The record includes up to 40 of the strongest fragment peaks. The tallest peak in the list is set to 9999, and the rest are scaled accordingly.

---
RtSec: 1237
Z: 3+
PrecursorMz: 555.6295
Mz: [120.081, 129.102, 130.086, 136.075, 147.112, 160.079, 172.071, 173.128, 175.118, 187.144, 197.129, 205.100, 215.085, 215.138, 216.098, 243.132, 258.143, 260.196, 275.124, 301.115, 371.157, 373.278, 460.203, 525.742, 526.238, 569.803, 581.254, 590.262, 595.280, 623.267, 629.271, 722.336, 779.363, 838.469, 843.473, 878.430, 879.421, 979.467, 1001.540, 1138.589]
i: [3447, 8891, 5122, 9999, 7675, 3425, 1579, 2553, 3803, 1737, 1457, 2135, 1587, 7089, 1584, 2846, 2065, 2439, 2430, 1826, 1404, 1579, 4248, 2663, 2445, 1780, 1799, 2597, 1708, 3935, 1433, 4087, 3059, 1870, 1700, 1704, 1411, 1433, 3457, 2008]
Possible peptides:
- IENGLHYEAHQLIK (99%)
Modifications: none; Chemical formula: C75H117N21O22; Calculated monoisotopic mass: 1663.8682 Da; Bond coverage: 7 of 13; From protein: Uncharacterized protein (PF3D7_1438600, Q8IL82); Neutral mass: 1663.867 Da
Peaks accounted for:
| m/z | ion |
|---|---|
| 129.102 | y1-18 |
| 130.086 | y1-17 |
| 136.075 | Imm-Y |
| 147.112 | y1 |
| 187.144 | y3(2+) |
| 215.138 | a2 |
| 243.132 | b2 |
| 260.196 | y2 |
| 301.115 | internal-ENG |
| 373.278 | y3 |
| 569.803 | y9(2+) |
| 838.469 | y7 |
| 1001.540 | y8 |
| 1138.589 | y9 |

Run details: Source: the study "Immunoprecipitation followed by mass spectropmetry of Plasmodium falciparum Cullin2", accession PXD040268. The material is from Plasmodium falciparum 3D7. Experimental condition: material: asexual blood-stage parasites (saponin-isolated); genotype: PfCullin-2-cDDHA knock-in (HA-tagged); treatment: bait PfCullin-2-HA; extract: anti-HA immunoprecipitate. The sample was digested using trypsin. Measured on Q Exactive HF (HCD).